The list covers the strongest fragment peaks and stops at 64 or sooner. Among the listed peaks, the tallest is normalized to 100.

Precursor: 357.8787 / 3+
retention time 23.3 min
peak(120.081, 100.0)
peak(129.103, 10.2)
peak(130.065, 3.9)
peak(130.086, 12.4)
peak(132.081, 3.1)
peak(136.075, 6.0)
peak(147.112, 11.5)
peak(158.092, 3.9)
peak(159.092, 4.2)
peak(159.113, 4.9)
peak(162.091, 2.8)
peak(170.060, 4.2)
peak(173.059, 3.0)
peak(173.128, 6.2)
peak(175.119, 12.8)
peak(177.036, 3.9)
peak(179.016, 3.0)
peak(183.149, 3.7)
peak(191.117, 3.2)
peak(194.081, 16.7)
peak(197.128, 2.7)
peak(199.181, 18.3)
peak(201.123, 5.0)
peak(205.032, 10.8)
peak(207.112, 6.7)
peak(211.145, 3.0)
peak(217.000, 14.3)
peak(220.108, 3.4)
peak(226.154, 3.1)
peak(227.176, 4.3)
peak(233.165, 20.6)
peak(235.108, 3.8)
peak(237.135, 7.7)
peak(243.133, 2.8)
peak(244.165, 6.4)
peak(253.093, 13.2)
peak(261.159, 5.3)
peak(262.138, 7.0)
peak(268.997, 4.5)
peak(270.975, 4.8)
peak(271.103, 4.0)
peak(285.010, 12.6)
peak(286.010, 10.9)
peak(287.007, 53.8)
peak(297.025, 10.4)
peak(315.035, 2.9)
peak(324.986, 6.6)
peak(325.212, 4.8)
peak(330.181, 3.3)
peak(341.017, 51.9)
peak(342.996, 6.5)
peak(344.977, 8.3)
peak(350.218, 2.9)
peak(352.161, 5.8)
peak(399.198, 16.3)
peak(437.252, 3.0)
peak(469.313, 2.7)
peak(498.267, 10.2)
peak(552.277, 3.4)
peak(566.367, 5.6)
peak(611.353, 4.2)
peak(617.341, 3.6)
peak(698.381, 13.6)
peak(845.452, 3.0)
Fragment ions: 147.112 -> y1 +K | 262.138 -> y2 +D | 399.198 -> y3 +H | 498.267 -> y4 +V | 611.353 -> y5 +I | 698.381 -> y6 +S | 845.452 -> y7 +F | 227.176 -> b2 +IL | 129.103 -> y1-H2O | 130.086 -> y1-NH3 | 199.181 -> a2 | 350.218 -> internal IVH | 352.161 -> internal VHD | 437.252 -> internal SIVH | 120.081 -> F immonium
Assignment: ILFSIVHDK (99%)
Mods: none
Error: +1.7 ppm
Share of listed intensity explained: 36%
Bond coverage: 7 of 8

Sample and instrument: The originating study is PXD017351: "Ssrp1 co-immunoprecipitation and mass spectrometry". The biological source of the sample is Mus musculus. The study asks how the histone H2A/H2B chaperone FACT silences endogenous retroviruses in mouse embryonic stem cells. To find Ssrp1 interaction partners, HA-tagged Ssrp1 was immunoprecipitated from mouse embryonic stem cells and compared with cells expressing the HA tag alone. Experimental condition: strain: E14 embryonic stem cells; material: cells; treatment: bait: 3HA-Ssrp1; extract: anti-HA immunoprecipitation. Digestion was done with trypsin. The measurements used Q Exactive as the mass spectrometer and HCD for fragmentation.